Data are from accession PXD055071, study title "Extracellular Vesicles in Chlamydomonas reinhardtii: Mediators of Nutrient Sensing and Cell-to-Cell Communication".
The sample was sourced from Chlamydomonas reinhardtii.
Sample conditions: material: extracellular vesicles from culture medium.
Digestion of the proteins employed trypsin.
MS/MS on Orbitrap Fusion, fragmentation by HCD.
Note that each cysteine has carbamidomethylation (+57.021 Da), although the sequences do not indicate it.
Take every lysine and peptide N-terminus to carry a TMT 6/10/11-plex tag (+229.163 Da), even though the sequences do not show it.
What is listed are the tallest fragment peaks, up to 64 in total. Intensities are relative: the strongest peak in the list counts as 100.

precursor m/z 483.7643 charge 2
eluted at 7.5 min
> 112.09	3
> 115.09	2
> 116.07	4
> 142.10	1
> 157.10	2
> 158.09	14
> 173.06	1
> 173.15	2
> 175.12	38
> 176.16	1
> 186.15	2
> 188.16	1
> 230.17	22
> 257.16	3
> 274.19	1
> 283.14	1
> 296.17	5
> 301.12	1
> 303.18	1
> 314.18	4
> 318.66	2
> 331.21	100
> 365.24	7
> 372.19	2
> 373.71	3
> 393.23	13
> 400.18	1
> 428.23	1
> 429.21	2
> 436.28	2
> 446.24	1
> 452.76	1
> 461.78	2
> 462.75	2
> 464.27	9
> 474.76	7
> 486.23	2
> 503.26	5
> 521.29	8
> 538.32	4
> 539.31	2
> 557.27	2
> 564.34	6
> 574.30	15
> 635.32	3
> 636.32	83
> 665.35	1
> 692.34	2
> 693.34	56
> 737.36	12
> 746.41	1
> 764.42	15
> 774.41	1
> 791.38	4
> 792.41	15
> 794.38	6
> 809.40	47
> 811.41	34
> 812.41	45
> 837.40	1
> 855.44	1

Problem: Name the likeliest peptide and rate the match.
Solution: YAGDGVR, 99%

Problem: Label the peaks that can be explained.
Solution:
y_1: 175.12
y_2: 274.19
y_3: 331.21
y_4: 446.24
y_5: 503.26
y_6: 574.30
b_1: 393.23
b_2: 464.27
b_3: 521.29
b_4: 636.32
b_5: 693.34
b_6: 792.41
y_1-NH3: 158.09
y_2-NH3: 257.16
y_3-NH3: 314.18
y_4-H2O: 428.23
y_4-NH3: 429.21
y_5-NH3: 486.23
y_6-NH3: 557.27
b_6-H2O: 774.41
a_1: 365.24
a_2: 436.28
a_5: 665.35
a_6: 764.42
parent-H2O^2+: 474.76
internal GV: 157.10
internal GD: 173.06
internal AGDG: 301.12
immonium R-NH3: 112.09
whole tag: 230.17

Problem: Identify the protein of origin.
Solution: C2 domain-containing protein (CHLRE_03g170200v5, A0A2K3DX09), residues 541 to 547; number of other genes with the same peptide: 1.

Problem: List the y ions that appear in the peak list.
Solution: y1, y2, y3, y4, y5 and y6.

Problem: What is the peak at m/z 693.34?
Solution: The peak at m/z 693.34 is b_5: the first 5 residues (YAGDG), charge 1+.

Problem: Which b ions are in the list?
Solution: b1, b2, b3, b4, b5 and b6.